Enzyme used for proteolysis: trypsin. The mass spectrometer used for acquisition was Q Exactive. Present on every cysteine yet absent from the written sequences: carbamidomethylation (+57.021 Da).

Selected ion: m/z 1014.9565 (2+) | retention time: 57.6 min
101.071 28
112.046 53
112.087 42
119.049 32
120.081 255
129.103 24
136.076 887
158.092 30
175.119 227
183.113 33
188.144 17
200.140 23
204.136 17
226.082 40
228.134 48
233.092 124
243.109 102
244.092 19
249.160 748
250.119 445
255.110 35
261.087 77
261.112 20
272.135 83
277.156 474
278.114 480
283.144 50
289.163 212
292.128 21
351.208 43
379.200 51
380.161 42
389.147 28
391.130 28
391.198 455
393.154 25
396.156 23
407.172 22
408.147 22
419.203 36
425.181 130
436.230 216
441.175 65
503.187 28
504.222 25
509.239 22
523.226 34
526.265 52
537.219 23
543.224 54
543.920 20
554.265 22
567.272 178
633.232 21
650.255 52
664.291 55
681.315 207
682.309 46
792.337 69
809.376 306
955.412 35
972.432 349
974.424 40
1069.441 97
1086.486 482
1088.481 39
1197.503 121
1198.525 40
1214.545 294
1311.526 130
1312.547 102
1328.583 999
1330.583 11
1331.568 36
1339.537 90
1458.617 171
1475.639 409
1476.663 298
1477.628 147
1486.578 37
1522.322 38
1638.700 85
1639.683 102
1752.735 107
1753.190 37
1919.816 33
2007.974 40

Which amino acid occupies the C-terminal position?
It is arginine (R).

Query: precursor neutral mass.
2027.898 Da, the result of (m/z minus 1.00728) times 2.

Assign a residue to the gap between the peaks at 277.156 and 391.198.
The distance between the peaks is 114.042, which fits the residue mass of asparagine (N), 114.043.

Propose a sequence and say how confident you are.
1. LYNYFNQNYQNMFNR | near certain, 99%

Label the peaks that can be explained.
immonium Q at 101.071, immonium R-NH3 at 112.087, immonium F at 120.081, immonium Y at 136.076, y1-NH3 at 158.092, y1 at 175.119, internal NQ at 243.109, a2 at 249.160, internal YN-CO at 250.119, y2-NH3 at 272.135, b2 at 277.156, internal YN at 278.114, y2 at 289.163, internal YQ at 292.128, b3 at 391.198, y3-NH3 at 419.203, internal NYF at 425.181, y3 at 436.230, internal YNY at 441.175, internal FNQN at 504.222, a4 at 526.265, b4 at 554.265, y4 at 567.272, y5-NH3 at 664.291, y5 at 681.315, y6-NH3 at 792.337, y6 at 809.376, y7-NH3 at 955.412, y7 at 972.432, y8-NH3 at 1069.441, y8 at 1086.486, y9-NH3 at 1197.503, y9 at 1214.545, y10 at 1328.583, b10-H2O at 1330.583, b10-NH3 at 1331.568, y11-NH3 at 1458.617, y11 at 1475.639, y12 at 1638.700, y13 at 1752.735

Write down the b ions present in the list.
b2, b3 and b4.

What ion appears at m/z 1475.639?
m/z 1475.639 is due to y11, that is, the last 11 residues (FNQNYQNMFNR), charge 1+.

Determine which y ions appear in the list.
y1, y2, y3, y4, y5, y6, y7, y8, y9, y10, y11, y12 and y13.

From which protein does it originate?
Cytoplasmic filament protein A (HMPREF9195_01618, A0AA87TEN0, Treponema medium), residues 75 to 89 (not unique: other genes encoding it, 1).